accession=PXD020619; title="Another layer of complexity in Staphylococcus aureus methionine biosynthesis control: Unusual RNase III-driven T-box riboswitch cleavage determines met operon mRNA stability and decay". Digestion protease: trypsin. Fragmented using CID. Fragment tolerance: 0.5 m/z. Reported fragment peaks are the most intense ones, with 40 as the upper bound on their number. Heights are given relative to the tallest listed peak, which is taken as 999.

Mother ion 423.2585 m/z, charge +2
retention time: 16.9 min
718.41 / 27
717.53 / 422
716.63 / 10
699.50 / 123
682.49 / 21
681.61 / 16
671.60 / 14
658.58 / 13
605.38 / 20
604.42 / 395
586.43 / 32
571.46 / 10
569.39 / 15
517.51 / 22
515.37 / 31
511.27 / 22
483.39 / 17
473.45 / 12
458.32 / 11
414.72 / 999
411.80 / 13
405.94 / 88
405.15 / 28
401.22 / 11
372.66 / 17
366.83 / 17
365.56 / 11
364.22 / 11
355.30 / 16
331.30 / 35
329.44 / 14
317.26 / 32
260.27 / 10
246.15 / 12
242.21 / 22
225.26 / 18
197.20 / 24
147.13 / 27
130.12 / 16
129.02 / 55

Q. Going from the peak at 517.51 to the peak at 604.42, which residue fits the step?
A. Observed 86.91, residue mass 87.03, matched to serine (S).

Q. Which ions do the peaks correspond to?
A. 147.13 y1+ | 331.30 y3+ | 517.51 y5+ | 604.42 y6+ | 717.53 y7+ | 515.37 b5+ | 699.50 b7+ | 682.49 b7-NH3+ | 414.72 parent-H2O++ | 605.38 y6+ 13C | 718.41 y7+ 13C

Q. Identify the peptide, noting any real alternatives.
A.
- KLSGEAIK [secure]

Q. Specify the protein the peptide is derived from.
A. Glycine--tRNA ligase (glyQS, A6QHA8), residues 381 to 388.